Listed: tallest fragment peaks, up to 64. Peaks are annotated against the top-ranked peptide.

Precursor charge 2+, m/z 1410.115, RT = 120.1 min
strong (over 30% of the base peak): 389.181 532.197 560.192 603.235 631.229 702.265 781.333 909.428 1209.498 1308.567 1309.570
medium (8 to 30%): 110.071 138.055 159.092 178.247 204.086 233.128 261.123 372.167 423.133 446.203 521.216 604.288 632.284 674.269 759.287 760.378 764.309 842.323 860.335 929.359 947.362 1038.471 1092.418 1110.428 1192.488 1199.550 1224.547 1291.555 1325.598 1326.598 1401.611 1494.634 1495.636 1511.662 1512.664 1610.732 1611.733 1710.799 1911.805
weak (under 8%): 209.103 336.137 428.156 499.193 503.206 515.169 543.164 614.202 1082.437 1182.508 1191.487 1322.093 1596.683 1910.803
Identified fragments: 110.071: immonium H | 159.092: immonium W | 209.103: internal HA | 233.128: internal PY-CO | 261.123: internal PY | 336.137: y2 | 372.167: internal QGW | 389.181: internal PYQ | 423.133: b3 | 446.203: internal PYQG | 503.206: y4-H2O | 521.216: y4 | 532.197: a4 | 560.192: b4 | 603.235: a5 | 631.229: b5 | 632.284: internal PYQGW | 674.269: a6 | 702.265: b6 | 759.287: b7 | 764.309: y6-NH3 | 781.333: y6 | 842.323: b8-H2O | 860.335: b8 | 909.428: y7 | 929.359: b9-H2O | 947.362: b9 | 1038.471: y8 | 1082.437: a10 | 1092.418: b10-H2O | 1110.428: b10 | 1191.487: b11-H2O | 1192.488: b11-H2O isotope | 1209.498: b11 | 1224.547: y9 | 1308.567: b12 | 1309.570: b12 isotope | 1325.598: y10 | 1326.598: y10 isotope | 1401.611: precursor-NH3^2 | 1494.634: b14 | 1495.636: b14 isotope | 1511.662: y12 | 1512.664: y12 isotope | 1610.732: y13 | 1611.733: y13 isotope | 1910.803: b17 | 1911.805: b17 isotope
Sequence: C(cam)FDHAAGTSYVVGETWEKPYQGWM
How sure: 99%
Competing matches: none
Molecular formula: C128H175N31O38S2
Theoretical neutral mass: 2818.2156 Da
Explained intensity: 87%
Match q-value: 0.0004
Protein: Fibronectin (FN1, P02751)
Location: 186-209
Organism: Homo sapiens
Specificity: one end was not made by the enzyme

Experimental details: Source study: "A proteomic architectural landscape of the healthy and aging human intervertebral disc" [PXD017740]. This one is from Homo sapiens. Recorded for this sample: material: intervertebral disc; extract: 4M guanidine hydrochloride extract, tryptic peptides; fraction: high pH reversed-phase fraction 2. The digest was prepared with trypsin. Spectra were recorded on Orbitrap Fusion Lumos using HCD fragmentation.